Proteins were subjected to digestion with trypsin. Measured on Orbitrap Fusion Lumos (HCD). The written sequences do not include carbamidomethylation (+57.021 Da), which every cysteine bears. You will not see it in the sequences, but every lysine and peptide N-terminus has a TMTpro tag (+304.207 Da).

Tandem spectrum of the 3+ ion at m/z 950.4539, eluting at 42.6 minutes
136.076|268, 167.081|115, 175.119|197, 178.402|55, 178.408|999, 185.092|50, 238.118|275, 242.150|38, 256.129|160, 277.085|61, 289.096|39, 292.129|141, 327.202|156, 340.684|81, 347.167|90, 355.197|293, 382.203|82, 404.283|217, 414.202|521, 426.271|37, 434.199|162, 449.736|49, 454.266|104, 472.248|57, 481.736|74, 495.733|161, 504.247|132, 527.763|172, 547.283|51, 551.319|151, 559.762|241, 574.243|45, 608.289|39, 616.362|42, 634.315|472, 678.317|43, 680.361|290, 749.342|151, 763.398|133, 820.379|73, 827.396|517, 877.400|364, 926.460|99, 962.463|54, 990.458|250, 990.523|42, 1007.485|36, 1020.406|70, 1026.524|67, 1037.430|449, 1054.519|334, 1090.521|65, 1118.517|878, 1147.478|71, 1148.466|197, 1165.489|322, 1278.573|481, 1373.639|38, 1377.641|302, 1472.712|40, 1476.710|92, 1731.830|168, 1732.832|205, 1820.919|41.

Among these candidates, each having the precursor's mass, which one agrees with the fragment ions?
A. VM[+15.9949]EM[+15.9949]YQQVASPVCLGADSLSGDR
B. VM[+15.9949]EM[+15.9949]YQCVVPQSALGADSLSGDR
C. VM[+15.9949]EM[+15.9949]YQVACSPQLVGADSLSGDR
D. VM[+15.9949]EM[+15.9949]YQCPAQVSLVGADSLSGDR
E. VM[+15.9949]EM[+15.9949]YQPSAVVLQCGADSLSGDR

(E)
Compare the matched b and y ions: 15 for A, 20 for B, 15 for C, 16 for D and 22 for E.

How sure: 99%
Fragment ions: immonium Y at 136.076; internal PS-H2O at 167.081; y1 at 175.119; internal PS at 185.092; internal PSA-H2O at 238.118; internal LQ at 242.150; internal PSA at 256.129; internal M[+15.9949]E at 277.085; internal QC at 289.096; internal YQ at 292.129; y3 at 347.167; internal PSAV at 355.197; b1 at 404.283; y4 at 434.199; internal PSAVV at 454.266; y5 at 547.283; b2 at 551.319; y11-H2O²⁺ at 574.243; b3-CH4SO at 616.362; y6 at 634.315; b3 at 680.361; y7 at 749.342; b4-CH4SO at 763.398; y8 at 820.379; b4 at 827.396; y9 at 877.400; b5-CH4SO at 926.460; a5 at 962.463; b5 at 990.458; y10-NH3 at 1020.406; y10 at 1037.430; b6-CH4SO at 1054.519; a6 at 1090.521; b6 at 1118.517; y11-H2O at 1147.478; y11-NH3 at 1148.466; y11 at 1165.489; y12 at 1278.573; b9 at 1373.639; y13 at 1377.641; b10 at 1472.712; y14 at 1476.710; y17 at 1731.830; y17+i at 1732.832